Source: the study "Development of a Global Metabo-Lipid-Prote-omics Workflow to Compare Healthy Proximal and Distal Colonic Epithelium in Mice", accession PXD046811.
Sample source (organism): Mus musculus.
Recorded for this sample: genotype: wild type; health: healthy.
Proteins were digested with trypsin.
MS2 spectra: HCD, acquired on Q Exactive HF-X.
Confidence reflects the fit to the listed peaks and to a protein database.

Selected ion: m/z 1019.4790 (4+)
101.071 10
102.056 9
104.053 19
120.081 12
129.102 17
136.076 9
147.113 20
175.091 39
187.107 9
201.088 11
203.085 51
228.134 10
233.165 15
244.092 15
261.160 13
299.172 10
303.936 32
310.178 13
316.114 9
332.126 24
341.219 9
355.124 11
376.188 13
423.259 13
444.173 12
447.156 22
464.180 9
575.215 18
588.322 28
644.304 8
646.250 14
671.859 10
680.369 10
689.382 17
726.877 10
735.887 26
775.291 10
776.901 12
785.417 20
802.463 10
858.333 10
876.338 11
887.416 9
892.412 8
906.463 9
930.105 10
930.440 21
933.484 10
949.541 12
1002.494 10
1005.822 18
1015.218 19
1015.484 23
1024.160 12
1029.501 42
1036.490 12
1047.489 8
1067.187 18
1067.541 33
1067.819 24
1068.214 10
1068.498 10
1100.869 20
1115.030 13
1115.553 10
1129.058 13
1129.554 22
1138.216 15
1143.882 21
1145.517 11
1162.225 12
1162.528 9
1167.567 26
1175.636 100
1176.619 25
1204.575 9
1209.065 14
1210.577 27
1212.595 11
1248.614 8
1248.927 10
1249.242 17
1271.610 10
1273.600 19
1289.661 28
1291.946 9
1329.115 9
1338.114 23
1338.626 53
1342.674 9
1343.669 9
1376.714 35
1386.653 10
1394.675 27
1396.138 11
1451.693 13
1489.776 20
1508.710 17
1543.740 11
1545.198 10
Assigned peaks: 147.113 (y1 +K); 310.178 (y2 +Y); 423.259 (y3 +I); 1047.489 (y8); 1015.484 (y16^2+); 1129.058 (y19^2+ +GGL); 1209.065 (y20^2+ +C(+57.02)); 1273.600 (y21^2+ +E); 1338.114 (y22^2+ +E); 892.412 (y22^3+); 1394.675 (y23^2+ +I); 930.105 (y23^3+); 1005.822 (y25^3+ +NL); 1543.740 (y26^2+ +A); 1029.501 (y26^3+); 1067.187 (y27^3+ +I); 1100.869 (y28^3+ +T); 1143.882 (y29^3+ +E); 1167.567 (y30^3+ +A); 1248.614 (y32^3+ +DQ); 203.085 (b2 +MA); 332.126 (b3 +E); 447.156 (b4 +D); 575.215 (b5 +Q); 646.250 (b6 +A); 775.291 (b7 +E); 876.338 (b8 +T); 129.102 (y1-H2O); 1329.115 (y22-H2O^2+); 858.333 (b8-H2O); 175.091 (a2); 1015.218 (parent-NH3^4+); 228.134 (internal GGL); 299.172 (internal IAN); 316.114 (internal AED); 341.219 (internal NLI); 444.173 (internal AEDQ); 101.071 (Q immonium); 102.056 (E immonium); 104.053 (M immonium); 136.076 (Y immonium); 930.440 (y23^3+ M+1); 1129.554 (y19^2+ M+1); 1338.626 (y22^2+ M+1)
Potential peptides:
  MAEDQAETIANLIEEC(+57.02)GGLEKIEQLQNHENEDIYK: 99%
Modified residues: carbamidomethylation on C16 | Formula: C171H272N46O65S2 | Calculated mass: 4073.8834 Da | Error: +0.9 ppm | Explained intensity: 47% | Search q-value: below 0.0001 | From protein: Importin subunit alpha-3 (Kpna4, O35343) | Location: 441-475 | Organism: Mus musculus | Precursor neutral mass: 4073.887 Da